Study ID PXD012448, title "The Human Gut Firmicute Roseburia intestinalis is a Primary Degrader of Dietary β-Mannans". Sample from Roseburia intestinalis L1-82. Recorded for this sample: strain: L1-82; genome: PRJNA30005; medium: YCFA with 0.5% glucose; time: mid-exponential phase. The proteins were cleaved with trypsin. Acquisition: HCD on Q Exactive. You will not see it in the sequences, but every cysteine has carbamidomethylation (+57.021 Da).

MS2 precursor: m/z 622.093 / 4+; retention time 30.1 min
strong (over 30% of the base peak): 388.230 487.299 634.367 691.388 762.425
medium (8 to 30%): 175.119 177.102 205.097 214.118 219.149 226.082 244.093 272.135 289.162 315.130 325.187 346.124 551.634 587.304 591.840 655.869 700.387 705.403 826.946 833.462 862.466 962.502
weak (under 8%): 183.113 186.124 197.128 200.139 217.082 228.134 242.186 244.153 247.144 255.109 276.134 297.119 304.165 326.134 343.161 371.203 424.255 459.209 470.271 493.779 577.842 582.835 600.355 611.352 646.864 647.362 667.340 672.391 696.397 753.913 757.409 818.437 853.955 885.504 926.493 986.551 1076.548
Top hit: KISEEIGKTPVQVNEAAGFVVNR
How sure: 99%
Other contenders: none close
Modified residues: none; Theoretical neutral mass: 2484.3336 Da; Matched intensity: 97%; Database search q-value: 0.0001
Explained peaks: y1+ 175.119, int(GF-CO) 177.102, int(GK) 186.124, int(PV) 197.128, int(VQ-CO) 200.139, int(GF) 205.097, int(VN) 214.118, int(SE) 217.082, int(FV-CO) 219.149, int(NE-H2O) 226.082, int(VQ) 228.134, b2+ 242.186, int(NE) 244.093, y4++ 244.153, int(FV) 247.144, y2-NH3+ 272.135, int(AGF) 276.134, y2+ 289.162, int(NEA-H2O) 297.119, int(GFV) 304.165, int(NEA) 315.130, int(PVQ) 325.187, int(VNE) 343.161, int(SEE) 346.124, y3-NH3+ 371.203, y3+ 388.230, int(PVQV) 424.255, int(ISEE) 459.209, y4-NH3+ 470.271, y4+ 487.299, b9++ 493.779, b15+++ 551.634, b11-H2O++ 582.835, b5+ 587.304, b11++ 591.840, y5+ 634.367, b12-H2O++ 646.864, b12-NH3++ 647.362, b12++ 655.869, int(PVQVNE) 667.340, a6+ 672.391, y6+ 691.388, b13-H2O++ 696.397, b6+ 700.387, b13++ 705.403, b14-NH3++ 753.913, b7+ 757.409, y7+ 762.425, b15-NH3++ 818.437, b15++ 826.946, y8+ 833.462, b16-NH3++ 853.955, b16++ 862.466, b8+ 885.504, b18++ 926.493, y9+ 962.502, b9+ 986.551, y10+ 1076.548